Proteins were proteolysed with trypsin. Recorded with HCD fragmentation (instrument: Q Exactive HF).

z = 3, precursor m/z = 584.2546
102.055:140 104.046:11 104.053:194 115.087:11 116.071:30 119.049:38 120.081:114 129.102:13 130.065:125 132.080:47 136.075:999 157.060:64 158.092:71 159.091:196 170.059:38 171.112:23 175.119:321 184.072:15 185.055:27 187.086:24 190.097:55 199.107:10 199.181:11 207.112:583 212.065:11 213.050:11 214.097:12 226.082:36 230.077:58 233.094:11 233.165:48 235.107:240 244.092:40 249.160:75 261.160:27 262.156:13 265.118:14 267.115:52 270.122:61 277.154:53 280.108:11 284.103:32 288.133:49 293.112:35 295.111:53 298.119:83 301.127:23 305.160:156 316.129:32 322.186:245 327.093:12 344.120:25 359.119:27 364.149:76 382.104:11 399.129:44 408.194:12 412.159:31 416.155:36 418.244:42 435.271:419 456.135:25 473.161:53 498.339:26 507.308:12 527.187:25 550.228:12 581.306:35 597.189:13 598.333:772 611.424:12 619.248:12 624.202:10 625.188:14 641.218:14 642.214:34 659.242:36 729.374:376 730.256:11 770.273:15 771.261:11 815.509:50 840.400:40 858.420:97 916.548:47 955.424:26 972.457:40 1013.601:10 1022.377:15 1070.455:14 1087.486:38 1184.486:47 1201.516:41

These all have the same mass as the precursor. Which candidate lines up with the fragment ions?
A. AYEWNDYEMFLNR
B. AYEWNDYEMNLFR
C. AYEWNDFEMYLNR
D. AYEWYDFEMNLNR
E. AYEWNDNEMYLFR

E
In terms of matched b and y ions, the counts are 7 for A, 9 for B, 7 for C, 5 for D and 12 for E.

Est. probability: 0.99
Explained peaks:
175.119,y1
322.186,y2
435.271,y3
598.333,y4
729.374,y5
858.420,y6
972.457,y7
1087.486,y8
235.107,b2
364.149,b3
550.228,b4
1022.377,b8
158.092,y1-NH3
305.160,y2-NH3
418.244,y3-NH3
581.306,y4-NH3
840.400,y6-H2O
955.424,y7-NH3
1070.455,y8-NH3
207.112,a2
226.082,int(NE-H2O)
230.077,int(ND)
233.165,int(LF-CO)
244.092,int(NE)
249.160,int(YL-CO)
261.160,int(LF)
265.118,int(YE-CO)
267.115,int(MY-CO)
277.154,int(YL)
288.133,int(EW-CO)
293.112,int(YE)
295.111,int(MY)
298.119,int(EW-H2O)
301.127,int(WN)
316.129,int(EW)
344.120,int(NDN)
359.119,int(DNE)
408.194,int(MYL)
416.155,int(WND)
473.161,int(NDNE)
102.055,imm. E
104.053,imm. M
120.081,imm. F
136.075,imm. Y
159.091,imm. W